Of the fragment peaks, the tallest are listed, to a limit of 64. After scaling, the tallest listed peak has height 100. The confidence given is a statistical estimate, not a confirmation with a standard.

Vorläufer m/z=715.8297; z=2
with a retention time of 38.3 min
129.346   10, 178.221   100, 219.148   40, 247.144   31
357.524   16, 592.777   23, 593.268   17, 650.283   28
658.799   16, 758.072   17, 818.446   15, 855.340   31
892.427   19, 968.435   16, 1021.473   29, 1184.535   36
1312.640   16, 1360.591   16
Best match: YGK[GG]LTTC[Carbamidomethyl]TGC[Carbamidomethyl]R, probability 60%
Explained peaks: y7 855.340, y8 968.435, b8-18 1021.473

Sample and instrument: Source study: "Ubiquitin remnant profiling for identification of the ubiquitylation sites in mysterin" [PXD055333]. Taxon: Homo sapiens. Sample conditions: strain: HEK293T; material: cells; genotype: mysterin RING finger mutant (H4014N) overexpression; extract: K-ε-GG ubiquitin remnant peptide enrichment. Proteolytic enzyme: trypsin. Mass spectrometer: Orbitrap Fusion Lumos. Fragmentation method: HCD.